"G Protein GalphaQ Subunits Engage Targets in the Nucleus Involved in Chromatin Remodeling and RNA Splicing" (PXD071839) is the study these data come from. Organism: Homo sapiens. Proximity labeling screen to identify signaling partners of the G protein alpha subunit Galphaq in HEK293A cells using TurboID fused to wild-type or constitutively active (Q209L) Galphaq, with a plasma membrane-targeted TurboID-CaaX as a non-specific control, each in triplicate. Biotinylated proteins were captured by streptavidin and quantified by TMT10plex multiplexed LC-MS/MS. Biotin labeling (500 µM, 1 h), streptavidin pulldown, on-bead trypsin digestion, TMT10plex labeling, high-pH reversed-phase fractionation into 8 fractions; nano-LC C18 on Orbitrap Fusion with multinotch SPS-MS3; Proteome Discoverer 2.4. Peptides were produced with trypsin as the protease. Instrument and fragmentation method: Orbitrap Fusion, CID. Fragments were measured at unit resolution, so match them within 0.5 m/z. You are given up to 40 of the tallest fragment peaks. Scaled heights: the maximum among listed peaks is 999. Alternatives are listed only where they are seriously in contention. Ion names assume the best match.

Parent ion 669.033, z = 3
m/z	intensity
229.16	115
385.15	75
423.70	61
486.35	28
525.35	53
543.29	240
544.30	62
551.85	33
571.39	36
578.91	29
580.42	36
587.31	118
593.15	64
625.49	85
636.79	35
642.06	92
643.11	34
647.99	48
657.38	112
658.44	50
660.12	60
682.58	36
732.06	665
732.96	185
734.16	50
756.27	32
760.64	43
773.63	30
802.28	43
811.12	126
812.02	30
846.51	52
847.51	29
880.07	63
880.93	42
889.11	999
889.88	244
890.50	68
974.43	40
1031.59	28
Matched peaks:
- 889.11: b12²⁺
- 732.06: b9²⁺
- 543.29: y5
- 811.12: b11²⁺
- 229.16: y2
- 642.06: y6
- 625.49: b7²⁺
- 385.15: y3
- 544.30: y5 isotope
- 525.35: y5-H2O
- 846.51: b4
- 974.43: b5
- 682.58: b8²⁺
- 580.42: y10²⁺
- 636.79: y11²⁺
- 643.11: y6 isotope
- 756.27: y7
- 847.51: b4 isotope
- 486.35: y4
- 1031.59: y9
Leading candidate: (+304.21)-WELLQQM(+15.99)NVGTRPI, probability 99%
Modifications: a TMTpro tag on the N-terminus and oxidation on M7; Molecular formula: C83[13C]7H146N22[15N]2O25S; Explained intensity: 67%; Bonds covered: 9 of 13; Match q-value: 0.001; Source protein: Keratin, type II cytoskeletal 2 epidermal (KRT2, P35908); Residues: 210-223; Neutral mass: 2004.077 Da; Cleavage: one end was not made by the enzyme; Stretches of unproven order: W1-L3, Q6-M7, P13-I14